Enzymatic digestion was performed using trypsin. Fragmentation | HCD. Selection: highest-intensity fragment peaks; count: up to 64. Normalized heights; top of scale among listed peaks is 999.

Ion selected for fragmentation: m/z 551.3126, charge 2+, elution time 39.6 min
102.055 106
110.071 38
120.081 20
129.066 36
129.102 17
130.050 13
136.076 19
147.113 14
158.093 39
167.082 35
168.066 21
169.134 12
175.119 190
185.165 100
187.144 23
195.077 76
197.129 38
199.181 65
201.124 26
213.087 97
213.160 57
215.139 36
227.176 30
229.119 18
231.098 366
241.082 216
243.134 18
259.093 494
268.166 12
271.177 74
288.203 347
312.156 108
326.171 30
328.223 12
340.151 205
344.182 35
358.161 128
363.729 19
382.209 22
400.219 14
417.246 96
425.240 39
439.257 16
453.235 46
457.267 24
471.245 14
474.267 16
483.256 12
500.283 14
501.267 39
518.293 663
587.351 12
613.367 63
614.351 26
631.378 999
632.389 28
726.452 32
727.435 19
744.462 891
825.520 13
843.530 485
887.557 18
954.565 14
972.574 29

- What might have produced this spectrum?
  EEVLLTEIR (very high)

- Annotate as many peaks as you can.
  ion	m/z
y5	631.378
y6	744.462
y4	518.293
b2	259.093
y7	843.530
a2	231.098
y2	288.203
b2-H2O	241.082
b3-H2O	340.151
y1	175.119
b3	358.161
a1	102.055
internal-VL-CO	185.165
y3	417.246
y2-NH3	271.177
internal-LL-CO	199.181
y5-H2O	613.367
internal-VL	213.160
b4-H2O	453.235
y4-NH3	501.267
y1-NH3	158.093
internal-LT-H2O	197.129
internal-LT	215.139
internal-LTE	344.182
y6-H2O	726.452
internal-LTE-H2O	326.171
internal-LL	227.176
y8	972.574
y5-NH3	614.351
internal-EV-CO	201.124
internal-LLTE	457.267
internal-LT-CO	187.144
y6-NH3	727.435
y6-H2O²⁺	363.729
internal-EV	229.119
internal-EI	243.134
y4-H2O	500.283
y8-H2O	954.565
b4	471.245
y3-NH3	400.219
y7-H2O	825.520
internal-LLT	328.223